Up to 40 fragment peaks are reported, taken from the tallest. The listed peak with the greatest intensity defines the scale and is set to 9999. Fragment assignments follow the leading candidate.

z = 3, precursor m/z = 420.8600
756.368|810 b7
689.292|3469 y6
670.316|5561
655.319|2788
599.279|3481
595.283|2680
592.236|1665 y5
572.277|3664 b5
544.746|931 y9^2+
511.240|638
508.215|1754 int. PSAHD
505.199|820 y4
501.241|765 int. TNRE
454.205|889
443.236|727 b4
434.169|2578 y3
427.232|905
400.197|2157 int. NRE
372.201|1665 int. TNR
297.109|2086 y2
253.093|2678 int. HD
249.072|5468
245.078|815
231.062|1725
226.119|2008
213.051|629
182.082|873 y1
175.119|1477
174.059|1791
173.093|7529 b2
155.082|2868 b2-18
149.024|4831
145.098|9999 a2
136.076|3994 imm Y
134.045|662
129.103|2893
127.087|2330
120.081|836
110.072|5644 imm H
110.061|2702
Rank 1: ATNREPSAHDY, probability 99%
PTMs: none
Intensity explained: 56%
Bonds covered: 8 of 10
Organism: Homo sapiens
Measured neutral mass: 1259.558 Da
Order not shown by the fragments: A1-T2, N3-R4

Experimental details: Sample: Homo sapiens. Peptide fragmentation: HCD.